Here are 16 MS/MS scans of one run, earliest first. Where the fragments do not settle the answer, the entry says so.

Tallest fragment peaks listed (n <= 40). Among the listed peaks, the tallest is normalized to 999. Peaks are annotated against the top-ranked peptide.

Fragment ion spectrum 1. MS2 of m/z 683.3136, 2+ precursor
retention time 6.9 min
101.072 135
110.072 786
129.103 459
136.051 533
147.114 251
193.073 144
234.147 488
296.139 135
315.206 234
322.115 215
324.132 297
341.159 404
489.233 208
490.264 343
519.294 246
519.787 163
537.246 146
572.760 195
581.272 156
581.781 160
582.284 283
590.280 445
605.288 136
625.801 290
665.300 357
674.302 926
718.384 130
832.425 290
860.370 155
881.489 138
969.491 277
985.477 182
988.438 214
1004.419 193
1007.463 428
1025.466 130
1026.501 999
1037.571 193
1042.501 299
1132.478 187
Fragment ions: imm. Q (101.07), imm. H (110.07), y1-H2O (129.10), y1 (147.11), y2 (234.15), a3 (296.14), b3 (324.13), y5 (490.26), y11-H2O(2+) (581.27), y11-NH3(2+) (581.78), y11(2+) (590.28), y6 (605.29), y12(2+) (625.80), parent-H2O(2+) (674.30), y7 (718.38), y8 (832.43), y9 (985.48), b10 (1004.42), y10-NH3 (1025.47), y10 (1042.50), b11 (1132.48)
Suggested sequence: DAHGH(ox)NLDGAQSK 0.60; or DAH(ox)GHNLDGAQSK 0.15

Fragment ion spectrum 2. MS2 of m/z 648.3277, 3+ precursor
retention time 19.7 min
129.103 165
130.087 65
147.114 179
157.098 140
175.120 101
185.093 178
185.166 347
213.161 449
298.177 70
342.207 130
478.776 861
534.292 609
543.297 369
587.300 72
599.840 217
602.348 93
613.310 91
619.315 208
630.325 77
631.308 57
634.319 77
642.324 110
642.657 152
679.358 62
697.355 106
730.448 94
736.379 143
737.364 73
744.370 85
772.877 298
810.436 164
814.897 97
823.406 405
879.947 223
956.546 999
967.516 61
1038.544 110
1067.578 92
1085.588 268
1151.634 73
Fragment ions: a2 (157.10), y1 (175.12), b2 (185.09), b3 (298.18), y18(3+) (619.32), parent-H2O(3+) (642.32), parent-NH3(3+) (642.66), y6 (679.36), y7 (736.38), y14(2+) (744.37), y15(2+) (772.88), y16-NH3(2+) (814.90), y16(2+) (823.41), y17(2+) (879.95)
Suggested sequence: SPLTGGIKESNTGGTFAQR plus a sodium ion in place of a proton (+21.982 Da), site not determined 0.40

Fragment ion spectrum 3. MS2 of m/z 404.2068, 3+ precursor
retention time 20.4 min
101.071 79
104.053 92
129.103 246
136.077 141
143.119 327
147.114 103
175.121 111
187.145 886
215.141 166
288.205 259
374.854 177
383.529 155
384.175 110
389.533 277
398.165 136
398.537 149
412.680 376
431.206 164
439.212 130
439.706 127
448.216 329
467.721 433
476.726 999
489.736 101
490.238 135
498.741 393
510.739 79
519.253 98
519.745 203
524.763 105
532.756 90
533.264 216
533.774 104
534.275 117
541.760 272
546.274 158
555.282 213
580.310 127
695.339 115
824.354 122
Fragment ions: imm. Q (101.07), y1-H2O (129.10), y1 (147.11), a2 (187.15), b2 (215.14), y8-H2O(2+) (439.21), y8-NH3(2+) (439.71), y8(2+) (448.22), y9-H2O(2+) (489.74), y9(2+) (498.74), y10-H2O(2+) (546.27), y10(2+) (555.28)
Suggested sequence: TLTPSEQLVGK with a calcium ion in place of two protons (+37.947 Da) (unlocalised) 0.40

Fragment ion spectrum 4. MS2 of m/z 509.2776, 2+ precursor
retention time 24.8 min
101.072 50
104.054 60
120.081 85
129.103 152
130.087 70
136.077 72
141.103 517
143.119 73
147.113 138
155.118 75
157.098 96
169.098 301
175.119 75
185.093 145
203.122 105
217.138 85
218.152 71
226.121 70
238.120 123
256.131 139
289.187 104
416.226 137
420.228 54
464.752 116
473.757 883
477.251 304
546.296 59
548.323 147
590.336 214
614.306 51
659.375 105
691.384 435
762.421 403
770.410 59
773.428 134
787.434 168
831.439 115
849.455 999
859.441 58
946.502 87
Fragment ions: imm. M (104.05), y1-H2O (129.10), y1-NH3 (130.09), a2 (141.10), y1 (147.11), internal-PS-CO (157.10), b2 (169.10), internal-PS (185.09), y2 (218.15), b3-H2O (238.12), b3 (256.13), y3 (289.19), y9-H2O(2+) (416.23), y4 (420.23), y10-H2O(2+) (464.75), y10(2+) (473.76), y5 (477.25), y6 (590.34), y7 (691.38), y8 (762.42), y9-H2O (831.44), y9 (849.46), y10 (946.50)
Suggested sequence: APSATLGMAAK 0.99

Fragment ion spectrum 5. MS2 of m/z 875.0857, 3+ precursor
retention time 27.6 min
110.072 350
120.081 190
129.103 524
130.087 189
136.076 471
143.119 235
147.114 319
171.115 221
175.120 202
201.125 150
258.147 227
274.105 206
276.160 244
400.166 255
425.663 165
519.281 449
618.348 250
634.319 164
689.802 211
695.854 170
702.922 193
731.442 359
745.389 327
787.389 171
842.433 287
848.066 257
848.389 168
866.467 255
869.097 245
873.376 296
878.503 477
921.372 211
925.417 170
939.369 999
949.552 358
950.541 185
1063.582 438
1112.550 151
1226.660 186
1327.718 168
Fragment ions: imm. H (110.07), imm. F (120.08), y1-H2O (129.10), y1-NH3 (130.09), imm. Y (136.08), y1 (147.11), y2-H2O (258.15), y2 (276.16), b3 (400.17), b7-H2O(2+) (425.66), y4 (519.28), y5 (618.35), b13-H2O(2+) (689.80), y6 (731.44), y21(3+) (787.39), y15(2+) (842.43), y7 (878.50), b8-H2O (921.37), b8 (939.37), y8 (949.55), y9 (1063.58), y10 (1226.66), y11 (1327.72)
Suggested sequence: DFHGYM(ox)TAPTGTTYNAFLVKDEK selected as M+1 0.98

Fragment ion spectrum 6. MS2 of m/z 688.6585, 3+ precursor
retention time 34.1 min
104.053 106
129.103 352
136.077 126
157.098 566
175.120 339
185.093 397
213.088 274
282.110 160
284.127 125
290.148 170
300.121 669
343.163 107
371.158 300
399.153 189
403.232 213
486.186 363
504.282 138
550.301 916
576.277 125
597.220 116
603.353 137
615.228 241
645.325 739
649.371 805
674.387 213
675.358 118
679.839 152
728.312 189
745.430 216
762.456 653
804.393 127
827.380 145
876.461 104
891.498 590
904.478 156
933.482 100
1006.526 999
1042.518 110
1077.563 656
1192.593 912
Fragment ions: imm. M (104.05), y1 (175.12), y4 (504.28), y5 (603.35), y6 (674.39), y7 (745.43), y8 (876.46)
Suggested sequence: NEW(ox)ANNVGGETMAAVIESR 0.20; or NEWANNVGGETM(ox)AAVIESR 0.15

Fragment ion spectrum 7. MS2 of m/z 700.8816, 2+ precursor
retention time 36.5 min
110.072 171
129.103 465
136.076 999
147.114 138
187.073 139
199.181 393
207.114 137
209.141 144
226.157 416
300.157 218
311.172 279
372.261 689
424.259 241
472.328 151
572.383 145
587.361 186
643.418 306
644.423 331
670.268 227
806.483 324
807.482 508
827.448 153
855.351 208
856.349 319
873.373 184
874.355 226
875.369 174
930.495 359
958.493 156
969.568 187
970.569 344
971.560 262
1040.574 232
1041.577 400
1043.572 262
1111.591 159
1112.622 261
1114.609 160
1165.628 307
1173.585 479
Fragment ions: a2 (199.18), y4 (472.33), y5 (587.36), y8 (930.50), y10 (1173.59)
Suggested sequence: ILDQDEVDALLR selected as M+1 0.75

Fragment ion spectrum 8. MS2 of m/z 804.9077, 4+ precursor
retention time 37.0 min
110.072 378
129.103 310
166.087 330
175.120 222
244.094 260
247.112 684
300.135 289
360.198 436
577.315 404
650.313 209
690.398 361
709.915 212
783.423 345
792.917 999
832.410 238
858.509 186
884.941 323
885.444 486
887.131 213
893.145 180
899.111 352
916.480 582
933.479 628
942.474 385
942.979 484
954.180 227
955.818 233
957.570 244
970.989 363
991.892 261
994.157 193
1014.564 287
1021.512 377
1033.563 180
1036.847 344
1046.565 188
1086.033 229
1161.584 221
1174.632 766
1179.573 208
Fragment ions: imm. H (110.07), y1 (175.12), b5 (577.32), b6 (690.40), y14(2+) (792.92), y15-H2O(2+) (884.94), y15-NH3(2+) (885.44), b8 (933.48), y16(2+) (942.47), y16(2+) M+1 (942.98), y17(2+) (970.99), y18(2+) (1021.51), b9 (1046.57), y19(2+) (1086.03)
Suggested sequence: HQTPLLDQLETGPW(ox)PSFVSDIKQEAAHR 0.35; or HQTPLLDQLETGP(ox)WPSFVSDIKQEAAHR 0.05

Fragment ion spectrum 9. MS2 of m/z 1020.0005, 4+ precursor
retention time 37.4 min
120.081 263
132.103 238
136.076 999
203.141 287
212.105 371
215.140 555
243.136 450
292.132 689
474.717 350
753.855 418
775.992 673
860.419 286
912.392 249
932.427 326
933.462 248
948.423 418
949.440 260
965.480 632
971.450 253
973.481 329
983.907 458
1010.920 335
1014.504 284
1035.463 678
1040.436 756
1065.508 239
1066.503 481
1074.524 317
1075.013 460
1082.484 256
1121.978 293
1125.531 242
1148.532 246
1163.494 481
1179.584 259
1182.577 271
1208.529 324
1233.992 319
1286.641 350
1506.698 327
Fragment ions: none made
Suggested sequence: no peptide assigned

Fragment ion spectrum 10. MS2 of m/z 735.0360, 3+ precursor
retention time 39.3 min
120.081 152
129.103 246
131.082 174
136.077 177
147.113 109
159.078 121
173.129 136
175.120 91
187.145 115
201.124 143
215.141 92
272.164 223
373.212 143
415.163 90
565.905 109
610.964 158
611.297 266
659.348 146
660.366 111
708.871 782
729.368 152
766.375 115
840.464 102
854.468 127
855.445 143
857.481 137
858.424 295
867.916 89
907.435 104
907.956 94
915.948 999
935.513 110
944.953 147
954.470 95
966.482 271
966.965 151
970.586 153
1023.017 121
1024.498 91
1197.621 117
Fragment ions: imm. F (120.08), a2 (131.08), b2 (159.08), y1 (175.12), internal-LT-CO (187.15), internal-LT (215.14), b3 (272.16), b4 (373.21), internal-PW(ox)D (415.16), y5 (659.35), y11(2+) (708.87), parent-NH3(3+) (729.37), y12(2+) (766.38), y13-H2O(2+) (858.42), y14-NH3(2+) (907.44), y14(2+) (915.95), y15(2+) (966.48), y16(2+) (1023.02)
Suggested sequence: SALTPW(ox)DPFRELDELQNR 0.35; or SALTP(ox)WDPFRELDELQNR 0.05

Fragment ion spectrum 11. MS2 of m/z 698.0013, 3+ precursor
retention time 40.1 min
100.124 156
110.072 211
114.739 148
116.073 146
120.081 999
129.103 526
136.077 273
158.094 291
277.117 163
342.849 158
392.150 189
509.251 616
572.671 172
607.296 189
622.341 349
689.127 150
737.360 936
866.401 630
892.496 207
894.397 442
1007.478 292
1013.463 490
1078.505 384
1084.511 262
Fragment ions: imm. F (120.08), imm. Y (136.08), y1-NH3 (158.09), internal-FE (277.12), internal-FED (392.15), y4 (509.25), y5 (622.34), y6 (737.36), y7 (866.40), b8 (894.40), b9 (1007.48), y8 (1013.46), b10 (1078.51), y9 (1084.51)
Suggested sequence: DKSYDEVGLAFEDLYNGR selected as M+1 0.90

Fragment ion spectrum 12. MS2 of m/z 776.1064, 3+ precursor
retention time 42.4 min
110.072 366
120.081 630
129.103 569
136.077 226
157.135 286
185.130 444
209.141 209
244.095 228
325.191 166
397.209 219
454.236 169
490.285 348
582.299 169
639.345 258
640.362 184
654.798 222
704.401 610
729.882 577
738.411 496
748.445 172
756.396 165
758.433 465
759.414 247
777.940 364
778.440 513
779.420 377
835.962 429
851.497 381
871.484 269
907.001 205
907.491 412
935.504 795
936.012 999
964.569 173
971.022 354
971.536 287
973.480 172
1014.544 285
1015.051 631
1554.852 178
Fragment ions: imm. F (120.08), a2 (157.14), b2 (185.13), internal-LEPG (397.21), y4 (490.29), y13(2+) (729.88), y14(2+) (779.42), y15(2+) (835.96), y16(2+) (871.48), y17(2+) (907.00), y18(2+) (935.50), y18(2+) M+1 (936.01), y19(2+) (971.02), y20(2+) (1014.54), y20(2+) M+1 (1015.05)
Suggested sequence: LALSAGAALVPGFLEPGRDAPFR selected as M+1 0.99

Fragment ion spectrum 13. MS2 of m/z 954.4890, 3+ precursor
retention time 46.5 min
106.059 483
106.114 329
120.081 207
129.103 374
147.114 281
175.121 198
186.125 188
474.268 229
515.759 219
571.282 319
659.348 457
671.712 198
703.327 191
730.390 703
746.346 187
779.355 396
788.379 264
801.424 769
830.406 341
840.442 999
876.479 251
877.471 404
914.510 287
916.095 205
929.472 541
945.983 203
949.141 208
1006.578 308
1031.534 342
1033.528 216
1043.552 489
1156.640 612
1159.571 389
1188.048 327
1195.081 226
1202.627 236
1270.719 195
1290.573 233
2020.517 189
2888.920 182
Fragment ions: y1-H2O (129.10), y1 (147.11), y5 (474.27), b10(2+) (515.76), b11-H2O(2+) (571.28), y7 (659.35), y8 (730.39), b14(2+) (746.35), y9 (801.42), b8 (830.41), y10 (914.51), b9 (929.47), y11 (1043.55), y12 (1156.64), b11 (1159.57)
Suggested sequence: RVDETASAVTQ(deam)MNSTILEIAANAGQAAK 0.85; or RVDETASAVTQMN(deam)STILEIAANAGQAAK 0.05

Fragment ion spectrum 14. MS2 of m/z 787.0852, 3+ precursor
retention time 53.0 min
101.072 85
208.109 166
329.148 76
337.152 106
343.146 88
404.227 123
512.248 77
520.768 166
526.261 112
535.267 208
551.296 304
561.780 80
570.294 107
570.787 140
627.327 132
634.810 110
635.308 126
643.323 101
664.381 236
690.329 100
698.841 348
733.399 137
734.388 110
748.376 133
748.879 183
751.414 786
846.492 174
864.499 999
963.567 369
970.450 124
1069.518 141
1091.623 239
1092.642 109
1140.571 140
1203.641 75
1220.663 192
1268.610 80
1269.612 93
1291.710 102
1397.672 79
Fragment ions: none made
Suggested sequence: unassigned

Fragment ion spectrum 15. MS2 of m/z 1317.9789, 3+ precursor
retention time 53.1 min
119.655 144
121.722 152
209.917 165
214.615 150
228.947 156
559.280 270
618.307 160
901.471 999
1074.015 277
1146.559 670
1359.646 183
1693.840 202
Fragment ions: b5 (559.28), y5 (618.31), y8 (901.47), b20(2+) (1074.02), y10 (1146.56), y12 (1359.65)
Suggested sequence: SVKEDPSPENVSSSIDQIYAIFANNVNMPSVQDDLK selected as M+1 0.50; or SVKEDPSPENVSSSIDQIYAIFAN(deam)NVNMPSVQDDLK 0.05

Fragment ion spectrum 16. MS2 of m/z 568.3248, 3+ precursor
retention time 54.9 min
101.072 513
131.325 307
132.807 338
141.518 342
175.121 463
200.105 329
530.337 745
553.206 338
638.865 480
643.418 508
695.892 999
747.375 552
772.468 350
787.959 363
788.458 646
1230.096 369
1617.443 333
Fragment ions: none made
Suggested sequence: unassigned

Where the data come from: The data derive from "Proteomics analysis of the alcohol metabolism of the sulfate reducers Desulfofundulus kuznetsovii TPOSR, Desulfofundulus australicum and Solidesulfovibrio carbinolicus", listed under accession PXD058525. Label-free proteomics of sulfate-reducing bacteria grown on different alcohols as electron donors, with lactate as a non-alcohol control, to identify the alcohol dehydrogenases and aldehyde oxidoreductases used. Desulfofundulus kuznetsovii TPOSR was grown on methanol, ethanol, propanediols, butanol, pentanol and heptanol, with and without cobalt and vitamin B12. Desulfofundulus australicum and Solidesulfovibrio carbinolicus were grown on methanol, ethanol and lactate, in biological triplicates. Conditions of this sample: material: cells; genotype: wild type; treatment: electron donor: methanol; dose: 20 mM; medium: sulfate basal medium with cobalt and vitamin B12; time: mid-exponential phase. Protease for the digest: trypsin. Setup: Orbitrap Exploris 480, HCD.